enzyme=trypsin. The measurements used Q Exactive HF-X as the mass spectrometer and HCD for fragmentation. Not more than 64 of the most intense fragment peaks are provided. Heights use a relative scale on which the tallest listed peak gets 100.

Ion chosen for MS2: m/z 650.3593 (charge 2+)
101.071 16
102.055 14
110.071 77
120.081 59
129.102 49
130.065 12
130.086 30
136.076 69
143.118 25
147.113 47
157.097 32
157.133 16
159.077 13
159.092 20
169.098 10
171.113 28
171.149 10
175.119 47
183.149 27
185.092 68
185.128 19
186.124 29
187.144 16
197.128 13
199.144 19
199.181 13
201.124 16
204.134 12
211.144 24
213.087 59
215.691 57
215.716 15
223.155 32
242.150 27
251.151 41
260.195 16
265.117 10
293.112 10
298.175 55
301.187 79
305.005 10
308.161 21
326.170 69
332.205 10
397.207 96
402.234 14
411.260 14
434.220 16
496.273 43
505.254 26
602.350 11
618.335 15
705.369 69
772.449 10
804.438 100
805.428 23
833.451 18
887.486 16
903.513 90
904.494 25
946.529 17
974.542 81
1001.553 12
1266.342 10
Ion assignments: 175.119 -> y1+ +R | 434.220 -> y4+ +GMA | 505.254 -> y5+ +A | 618.335 -> y6+ +I | 705.369 -> y7+ +S | 804.438 -> y8+ +V | 903.513 -> y9+ +V | 974.542 -> y10+ +A | 213.087 -> b2+ +DP | 326.170 -> b3+ +I | 397.207 -> b4+ +A | 496.273 -> b5+ +V | 308.161 -> b3-H2O+ | 185.092 -> a2+ | 298.175 -> a3+ | 143.118 -> internal AV-CO | 157.133 -> internal IA-CO | 171.113 -> internal AV | 171.149 -> internal VV-CO | 183.149 -> internal PI-CO | 185.128 -> internal IA | 199.144 -> internal VV | 201.124 -> internal SI | 211.144 -> internal PI | 242.150 -> internal IAG
What it could be: {"DPIAVVSIAGMAR": "confident"}
Modified residues: none; Formula: C56H98N16O17S; Theoretical neutral mass: 1298.7017 Da; Matched intensity: 52%; Neutral mass: 1298.704 Da; Residues the ladder does not order: D1-P2, G10-A12